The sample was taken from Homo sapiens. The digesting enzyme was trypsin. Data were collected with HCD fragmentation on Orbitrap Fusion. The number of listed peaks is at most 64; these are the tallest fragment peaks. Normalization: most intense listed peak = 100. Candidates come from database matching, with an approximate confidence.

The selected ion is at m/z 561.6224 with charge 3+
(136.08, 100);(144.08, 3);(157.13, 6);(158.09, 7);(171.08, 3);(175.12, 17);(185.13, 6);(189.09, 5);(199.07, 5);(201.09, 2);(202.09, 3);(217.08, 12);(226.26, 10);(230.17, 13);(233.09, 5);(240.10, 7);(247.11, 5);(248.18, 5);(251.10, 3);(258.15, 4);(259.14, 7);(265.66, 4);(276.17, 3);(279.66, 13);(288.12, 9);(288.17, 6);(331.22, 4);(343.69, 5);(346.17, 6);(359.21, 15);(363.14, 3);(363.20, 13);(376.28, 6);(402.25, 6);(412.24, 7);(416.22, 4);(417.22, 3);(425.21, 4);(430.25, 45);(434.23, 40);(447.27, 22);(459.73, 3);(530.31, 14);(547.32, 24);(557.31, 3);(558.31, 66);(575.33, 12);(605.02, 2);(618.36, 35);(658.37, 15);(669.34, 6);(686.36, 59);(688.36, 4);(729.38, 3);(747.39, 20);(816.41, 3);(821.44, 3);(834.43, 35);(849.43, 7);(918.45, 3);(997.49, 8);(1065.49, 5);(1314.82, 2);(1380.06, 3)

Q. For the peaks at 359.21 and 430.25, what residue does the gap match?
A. The step is 71.04; alanine (A) has residue mass 71.04 and matches it.

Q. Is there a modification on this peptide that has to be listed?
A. Yes. The peptide carries the following: a TMT 6/10/11-plex tag on the N-terminus.

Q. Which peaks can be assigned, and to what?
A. y1 = 175.12 | y2 = 276.17 | y3 = 363.20 | y4 = 434.23 | y5 = 547.32 | y6 = 618.36 | y7 = 747.39 | y8 = 834.43 | y9 = 997.49 | b1 = 359.21 | b2 = 430.25 | b3 = 558.31 | b4 = 686.36 | b5 = 849.43 | b7 = 1065.49 | y1-NH3 = 158.09 | y2-H2O = 258.15 | y2-NH3 = 259.14 | y3-NH3 = 346.17 | y4-H2O = 416.22 | y7-H2O = 729.38 | y8-H2O = 816.41 | b2-H2O = 412.24 | b4-NH3 = 669.34 | b6-H2O = 918.45 | a1 = 331.22 | a2 = 402.25 | a3 = 530.31 | a4 = 658.37 | a5 = 821.44 | internal-AL-CO = 157.13 | internal-ST-H2O = 171.08 | internal-AL = 185.13 | internal-ST = 189.09 | internal-SE-H2O = 199.07 | internal-EA = 201.09 | internal-SE = 217.08 | internal-YS-H2O = 233.09 | internal-YS = 251.10 | internal-SEA = 288.12 | immonium Y = 136.08 | cleaved tag = 230.17

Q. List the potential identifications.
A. (tmt)-EAQQYSEALASTR
Match confidence: 99%

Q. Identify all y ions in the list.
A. y1, y2, y3, y4, y5, y6, y7, y8 and y9.

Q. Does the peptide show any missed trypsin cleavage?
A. Missed sites: 0.

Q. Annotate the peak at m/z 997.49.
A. That's y9 at m/z 997.49, in other words the last 9 residues (YSEALASTR), charge 1+.

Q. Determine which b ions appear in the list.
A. b1, b2, b3, b4, b5 and b7.